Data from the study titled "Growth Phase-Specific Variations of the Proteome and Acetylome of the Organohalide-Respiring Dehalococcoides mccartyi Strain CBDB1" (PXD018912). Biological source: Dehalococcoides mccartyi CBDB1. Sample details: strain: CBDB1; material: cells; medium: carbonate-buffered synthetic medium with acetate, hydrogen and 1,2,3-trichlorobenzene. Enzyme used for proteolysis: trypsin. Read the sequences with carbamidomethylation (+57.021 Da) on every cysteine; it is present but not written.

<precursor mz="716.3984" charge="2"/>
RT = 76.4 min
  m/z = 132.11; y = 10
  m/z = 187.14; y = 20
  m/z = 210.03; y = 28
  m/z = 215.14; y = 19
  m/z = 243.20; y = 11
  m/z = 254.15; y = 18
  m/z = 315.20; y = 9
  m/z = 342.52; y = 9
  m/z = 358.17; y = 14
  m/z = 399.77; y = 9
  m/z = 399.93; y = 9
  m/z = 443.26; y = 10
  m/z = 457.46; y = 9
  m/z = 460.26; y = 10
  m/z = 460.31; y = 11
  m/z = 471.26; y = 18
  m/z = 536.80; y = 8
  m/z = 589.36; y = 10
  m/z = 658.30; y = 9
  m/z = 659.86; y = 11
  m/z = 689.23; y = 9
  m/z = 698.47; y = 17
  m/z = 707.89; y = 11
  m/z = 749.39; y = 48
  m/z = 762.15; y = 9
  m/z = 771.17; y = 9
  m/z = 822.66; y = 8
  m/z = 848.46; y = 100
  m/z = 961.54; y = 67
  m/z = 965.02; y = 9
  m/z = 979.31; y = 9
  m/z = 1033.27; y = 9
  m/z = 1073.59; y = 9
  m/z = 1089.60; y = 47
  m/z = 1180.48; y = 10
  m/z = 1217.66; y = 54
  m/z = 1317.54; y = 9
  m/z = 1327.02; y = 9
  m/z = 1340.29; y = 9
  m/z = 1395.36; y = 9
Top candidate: LTGAQIVCESLLK
Chance of being right: 0.99
Mods: only the fixed ones
Precursor error: +1.4 ppm
Bond coverage: 8 of 12
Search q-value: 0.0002
Protein: Acetolactate synthase (ilvB, A0A916KMG4)
Residues: 3-15
Stretches of unproven order: G3-A4, S10-K13
Assigned peaks:
- y(4), 460.31
- y(5), 589.36
- y(6), 749.39
- y(7), 848.46
- y(8), 961.54
- y(9), 1089.60
- y(11), 1217.66
- y(12)++, 659.86
- b(2), 215.14
- b(5), 471.26
- y(9)-NH3++, 536.80
- b(3)-H2O, 254.15
- a(2), 187.14
- a(5), 443.26
- prec-NH3++, 707.89
- int(TGAQ), 358.17